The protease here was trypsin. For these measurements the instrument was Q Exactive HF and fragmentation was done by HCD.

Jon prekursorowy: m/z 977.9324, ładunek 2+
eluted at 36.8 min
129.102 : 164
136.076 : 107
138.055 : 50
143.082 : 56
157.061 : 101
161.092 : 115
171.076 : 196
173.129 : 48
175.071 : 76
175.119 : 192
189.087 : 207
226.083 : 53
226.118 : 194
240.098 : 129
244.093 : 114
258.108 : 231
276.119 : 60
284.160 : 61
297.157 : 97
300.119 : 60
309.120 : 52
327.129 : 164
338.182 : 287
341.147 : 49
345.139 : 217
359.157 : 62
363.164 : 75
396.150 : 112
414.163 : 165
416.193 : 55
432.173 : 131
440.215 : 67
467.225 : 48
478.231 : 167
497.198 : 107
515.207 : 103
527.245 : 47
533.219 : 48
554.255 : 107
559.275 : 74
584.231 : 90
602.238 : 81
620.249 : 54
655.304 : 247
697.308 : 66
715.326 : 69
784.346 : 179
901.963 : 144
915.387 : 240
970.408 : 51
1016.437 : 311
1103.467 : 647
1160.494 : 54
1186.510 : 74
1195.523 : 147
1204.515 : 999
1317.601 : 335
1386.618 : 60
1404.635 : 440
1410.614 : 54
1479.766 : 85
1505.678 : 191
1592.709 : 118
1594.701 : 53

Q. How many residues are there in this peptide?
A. 18 amino acid residues.

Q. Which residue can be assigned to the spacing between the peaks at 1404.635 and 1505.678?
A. The distance between the peaks is 101.043, which fits the residue mass of threonine (T), 101.048.

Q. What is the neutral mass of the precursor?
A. It comes to 1953.850 Da, via (m/z − 1.00728) × 2.

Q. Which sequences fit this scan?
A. TSSSSTSLTSTMETSEYR
Reliability: 99%

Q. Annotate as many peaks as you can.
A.
mz,ion
136.076,Y immonium
157.061,internal-SS-H2O
161.092,a2
171.076,b2-H2O
175.071,internal-SS
175.119,y1
189.087,b2
258.108,b3-H2O
276.119,b3
338.182,y2
345.139,b4-H2O
432.173,b5-H2O
467.225,y3
533.219,b6-H2O
554.255,y4
620.249,b7-H2O
655.304,y5
784.346,y6
915.387,y7
1016.437,y8
1103.467,y9
1186.510,y10-H2O
1204.515,y10
1317.601,y11
1386.618,y12-H2O
1404.635,y12
1505.678,y13
1592.709,y14

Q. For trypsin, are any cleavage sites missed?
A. No missed sites.